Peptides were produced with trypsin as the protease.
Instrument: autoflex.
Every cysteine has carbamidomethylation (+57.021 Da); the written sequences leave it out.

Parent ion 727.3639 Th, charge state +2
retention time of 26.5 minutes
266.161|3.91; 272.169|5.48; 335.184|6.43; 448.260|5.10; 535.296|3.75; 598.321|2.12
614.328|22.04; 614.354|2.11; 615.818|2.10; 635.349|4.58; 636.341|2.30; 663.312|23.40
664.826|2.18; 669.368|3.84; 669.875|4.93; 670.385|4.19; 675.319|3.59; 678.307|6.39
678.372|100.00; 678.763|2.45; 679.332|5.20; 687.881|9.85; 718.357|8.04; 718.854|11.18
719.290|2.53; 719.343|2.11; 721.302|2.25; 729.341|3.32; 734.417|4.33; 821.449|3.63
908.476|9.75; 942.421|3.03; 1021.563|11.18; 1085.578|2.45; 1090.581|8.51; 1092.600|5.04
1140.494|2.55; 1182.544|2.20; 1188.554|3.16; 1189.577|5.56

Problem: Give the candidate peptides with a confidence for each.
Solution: KHS(ph)LSSVTYVPR
Estimated probability: 0.99
Next best: -

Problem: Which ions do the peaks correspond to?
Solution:
266.161	b2
272.169	y2
335.184	b3-98
448.260	b4-98
535.296	b5-98
614.328	y11-98^2
635.349	y5
663.312	y11^2
678.372	p-98^2
718.357	p-18^2
718.854	p-17^2
734.417	y6
821.449	y7
908.476	y8
1021.563	y9
1090.581	y10-98
1182.544	b10
1188.554	y10

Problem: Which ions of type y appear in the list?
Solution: y2, y5, y6, y7, y8, y9, y10 and y11.